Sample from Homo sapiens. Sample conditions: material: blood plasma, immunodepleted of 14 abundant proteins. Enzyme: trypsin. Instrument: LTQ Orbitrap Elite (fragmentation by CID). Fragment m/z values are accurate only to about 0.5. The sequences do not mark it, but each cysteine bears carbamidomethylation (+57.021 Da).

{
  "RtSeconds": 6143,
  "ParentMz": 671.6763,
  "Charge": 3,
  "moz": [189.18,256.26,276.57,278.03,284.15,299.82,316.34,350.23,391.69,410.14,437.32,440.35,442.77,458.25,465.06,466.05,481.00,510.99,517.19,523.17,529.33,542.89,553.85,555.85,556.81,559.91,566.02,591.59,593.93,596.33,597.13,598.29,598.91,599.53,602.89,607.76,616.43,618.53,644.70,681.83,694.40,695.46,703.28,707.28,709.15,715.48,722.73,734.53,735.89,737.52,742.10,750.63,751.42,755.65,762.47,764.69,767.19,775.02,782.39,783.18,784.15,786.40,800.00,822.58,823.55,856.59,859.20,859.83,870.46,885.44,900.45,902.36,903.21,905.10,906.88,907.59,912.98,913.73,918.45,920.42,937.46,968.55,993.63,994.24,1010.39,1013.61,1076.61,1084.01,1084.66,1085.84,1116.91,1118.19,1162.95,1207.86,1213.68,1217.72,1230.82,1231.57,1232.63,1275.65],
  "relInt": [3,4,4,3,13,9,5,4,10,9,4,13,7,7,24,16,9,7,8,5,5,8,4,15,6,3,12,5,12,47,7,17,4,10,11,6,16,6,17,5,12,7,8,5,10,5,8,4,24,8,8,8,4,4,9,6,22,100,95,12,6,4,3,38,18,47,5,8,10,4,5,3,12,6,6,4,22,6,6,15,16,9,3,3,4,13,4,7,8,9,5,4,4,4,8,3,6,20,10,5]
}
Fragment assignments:
ion	m/z
y13^2	775.02
y7	782.39
y10^2	596.33
y14^2	856.59
b7	822.58
b4 or y8^2	465.06
y15^2	912.98
b10	1231.57
b7 M+1	823.55
y5	598.29
b10^2	616.43
b8	937.46
b16^2	920.42
b3-H2O	284.15
b15^2	870.46
b10 M+1	1232.63
y7^2	391.69
y5^2	299.82
b9	1084.66
b9^2	542.89
y9	1076.61
b2	189.18
Sequence: TSIYPFLDFM(ox)PSPQVVR - 0.99
Mods: oxidation on M10
Formula: C94H141N21O26S
Theoretical neutral mass: 2012.0077 Da
Matched intensity: 49%
Backbone bonds with an ion: 10 of 16
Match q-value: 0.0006
Taxon: Homo sapiens
Neutral mass: 2012.007 Da
Stretches of unproven order: T1-S2, P5-L7, P11-S12, P13-V15